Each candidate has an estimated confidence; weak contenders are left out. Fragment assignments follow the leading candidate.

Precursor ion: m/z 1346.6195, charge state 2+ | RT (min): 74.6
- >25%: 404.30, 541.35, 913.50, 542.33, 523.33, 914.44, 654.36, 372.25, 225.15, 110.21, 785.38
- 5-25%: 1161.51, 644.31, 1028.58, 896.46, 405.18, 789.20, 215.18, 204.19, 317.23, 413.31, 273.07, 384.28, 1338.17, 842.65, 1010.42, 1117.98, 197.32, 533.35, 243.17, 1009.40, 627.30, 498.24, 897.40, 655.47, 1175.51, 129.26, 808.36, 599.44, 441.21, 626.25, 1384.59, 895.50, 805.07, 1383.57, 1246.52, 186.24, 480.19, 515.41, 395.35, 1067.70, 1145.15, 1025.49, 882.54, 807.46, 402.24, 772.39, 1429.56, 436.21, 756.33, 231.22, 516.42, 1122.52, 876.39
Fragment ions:
  110.21 imm(H)
  186.24 y2-18
  204.19 y2
  215.18 a2
  225.15 b2-18
  243.17 b2
  317.23 y3
  372.25 b3
  404.30 y4
  405.18 y4 M+1
  441.21 b4-18
  498.24 b5-18
  523.33 y5-18
  541.35 y5
  542.33 y5 M+1
  626.25 b6-18
  627.30 b6-17
  644.31 b6
  654.36 y6
  655.47 y6 M+1
  756.33 y13^2+
  785.38 y7
  807.46 b7
  842.65 y15^2+
  876.39 b8-18
  895.50 y8-18
  896.46 y8-17
  897.40 y8-17 M+1
  913.50 y8
  1009.40 b9
  1028.58 y9
  1145.15 b20^2+
  1175.51 y10
  1246.52 y11
  1383.57 y12
  1384.59 y12 M+1
  1429.56 b13-17
Peptide candidates: {"ELESGQYSDGDKHAFDQMLHSLGK": 0.99}
Chemical formula: C115H174N32O41S; Share of listed intensity explained: 68%; Backbone bonds with an ion: 17 of 23; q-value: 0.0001

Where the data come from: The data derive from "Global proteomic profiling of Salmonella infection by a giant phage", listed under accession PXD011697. The specimen is from Salmonella phage SPN3US. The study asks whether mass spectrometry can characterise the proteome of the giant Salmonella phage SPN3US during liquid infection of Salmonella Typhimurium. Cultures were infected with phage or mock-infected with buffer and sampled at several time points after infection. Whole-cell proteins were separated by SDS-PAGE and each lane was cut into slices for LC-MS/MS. Protein cleavage by trypsin. The instrument used was Orbitrap Fusion Lumos. Low-resolution MS/MS; allow 0.5 m/z on fragment masses.